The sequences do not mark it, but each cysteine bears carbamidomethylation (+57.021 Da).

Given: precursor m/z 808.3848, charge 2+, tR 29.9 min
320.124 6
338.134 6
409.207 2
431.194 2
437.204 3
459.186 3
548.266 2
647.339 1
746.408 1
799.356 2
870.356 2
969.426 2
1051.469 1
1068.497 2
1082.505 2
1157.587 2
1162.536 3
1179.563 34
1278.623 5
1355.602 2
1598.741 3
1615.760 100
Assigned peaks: b3-H2O = 320.12, b3 = 338.13, a4 = 409.21, b4 = 437.20, y5 = 548.27, b6 = 647.34, b7 = 746.41, y8 = 870.36, y9 = 969.43, b10-NH3 = 1051.47, b10 = 1068.50, y10 = 1082.51, y11-NH3 = 1162.54, y11 = 1179.56, y12 = 1278.62, b13 = 1355.60, precursor = 1615.76
Best candidate: SSYVPLVANDSAENK with a sodium ion in place of a proton (+21.982 Da) (unlocalised)
Match probability: 90%
Source protein: Chemotaxis protein MotB (SAMN05444388_11065, A0A1M5SNU0)
Position in protein: 233-247
Organism: Flavobacterium johnsoniae
Measured neutral mass: 1614.755 Da

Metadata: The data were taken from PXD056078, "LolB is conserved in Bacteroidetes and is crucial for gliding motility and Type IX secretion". organism=Flavobacterium johnsoniae. The sample was digested using trypsin. Measured on timsTOF Pro.